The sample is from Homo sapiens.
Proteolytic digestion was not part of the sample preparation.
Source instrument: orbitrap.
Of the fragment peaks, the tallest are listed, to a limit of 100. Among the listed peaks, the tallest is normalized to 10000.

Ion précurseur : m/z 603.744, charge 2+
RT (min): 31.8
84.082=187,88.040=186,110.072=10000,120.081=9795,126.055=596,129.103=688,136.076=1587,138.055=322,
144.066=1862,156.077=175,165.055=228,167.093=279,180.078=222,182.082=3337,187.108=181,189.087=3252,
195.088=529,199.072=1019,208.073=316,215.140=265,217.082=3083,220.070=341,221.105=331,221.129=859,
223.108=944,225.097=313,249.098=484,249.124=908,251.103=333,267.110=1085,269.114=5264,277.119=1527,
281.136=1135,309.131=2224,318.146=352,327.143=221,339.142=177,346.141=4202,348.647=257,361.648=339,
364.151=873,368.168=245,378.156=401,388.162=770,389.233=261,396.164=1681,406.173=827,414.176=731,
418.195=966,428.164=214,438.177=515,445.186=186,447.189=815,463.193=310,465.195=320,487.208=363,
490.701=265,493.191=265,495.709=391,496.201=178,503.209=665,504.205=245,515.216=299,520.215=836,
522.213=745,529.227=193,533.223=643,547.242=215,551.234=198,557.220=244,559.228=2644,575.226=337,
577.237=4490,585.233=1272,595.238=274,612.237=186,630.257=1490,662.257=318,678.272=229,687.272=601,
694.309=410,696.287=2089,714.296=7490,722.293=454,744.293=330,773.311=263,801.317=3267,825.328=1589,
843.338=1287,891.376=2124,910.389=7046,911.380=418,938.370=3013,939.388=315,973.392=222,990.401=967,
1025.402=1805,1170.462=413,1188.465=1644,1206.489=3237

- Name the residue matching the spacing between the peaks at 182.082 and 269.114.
  Gap: 87.032 | Match: serine (S) | Residue mass: 87.032

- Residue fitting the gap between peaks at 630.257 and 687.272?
  Observed 57.015, residue mass 57.021, matched to glycine (G).

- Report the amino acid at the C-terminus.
  Tyrosine [Y].

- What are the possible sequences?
  #1 DTFEHGGGHSY	very strong

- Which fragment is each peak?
  a1+ = 88.040, Imm-H = 110.072, Imm-F = 120.081, Imm-Y = 136.076, internal HG-CO = 167.093, y1+ = 182.082, a2+ = 189.087, internal HG = 195.088, b2-H2O+ = 199.072, b2+ = 217.082, internal TF-CO = 221.129, internal HS = 225.097, internal EH-H2O = 249.098, internal TF = 249.124, y2-H2O+ = 251.103, internal EH = 267.110, y2+ = 269.114, internal FE = 277.119, internal HGGG = 309.131, internal GGHS = 339.142, b3-H2O+ = 346.141, y7-H2O++ = 348.647, b3+ = 364.151, y3-H2O+ = 388.162, internal FEH-H2O = 396.164, y3+ = 406.173, internal FEH = 414.176, y4-H2O+ = 445.186, y4+ = 463.193, a4+ = 465.195, b4+ = 493.191, y9++ = 495.709, b10-H2O++ = 504.205, y5+ = 520.215, y6-H2O+ = 559.228, y6+ = 577.237, p-NH3++ = 595.238, b5-H2O+ = 612.237, b5+ = 630.257, b6+ = 687.272, y7-H2O+ = 696.287, y7+ = 714.296, b7+ = 744.293, b8+ = 801.317, y8-H2O+ = 825.328, y8+ = 843.338, b9+ = 938.370, y9+ = 990.401, b10+ = 1025.402, p+ = 1206.489